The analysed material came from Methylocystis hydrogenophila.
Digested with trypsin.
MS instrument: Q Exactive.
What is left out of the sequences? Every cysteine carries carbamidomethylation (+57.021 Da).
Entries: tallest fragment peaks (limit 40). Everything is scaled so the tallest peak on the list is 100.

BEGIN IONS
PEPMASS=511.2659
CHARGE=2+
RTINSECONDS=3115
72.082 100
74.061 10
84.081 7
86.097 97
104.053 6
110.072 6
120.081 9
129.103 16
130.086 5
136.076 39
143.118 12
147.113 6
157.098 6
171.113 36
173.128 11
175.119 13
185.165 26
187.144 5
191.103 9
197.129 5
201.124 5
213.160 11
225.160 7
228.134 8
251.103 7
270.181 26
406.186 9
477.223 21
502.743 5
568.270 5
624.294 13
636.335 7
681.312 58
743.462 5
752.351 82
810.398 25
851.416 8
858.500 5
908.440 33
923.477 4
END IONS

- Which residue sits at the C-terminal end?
  Arginine, R.

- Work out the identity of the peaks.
  - 175.119: y1
- 406.186: y3
- 477.223: y4
- 624.294: y5
- 681.312: y6
- 752.351: y7
- 851.416: y8
- 908.440: y9
- 171.113: b2
- 270.181: b3
- 143.118: a2
- 129.103: internal GV-28
- 157.098: internal GV
- 228.134: internal GVA
- 72.082: Imm-V
- 86.097: Imm-L/I
- 120.081: Imm-F

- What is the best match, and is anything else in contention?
  1) IGVAGFAACR (high)

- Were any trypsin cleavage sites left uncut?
  The peptide contains none.

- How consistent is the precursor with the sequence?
  The error is -0.2 ppm relative to the theoretical m/z of 511.2660.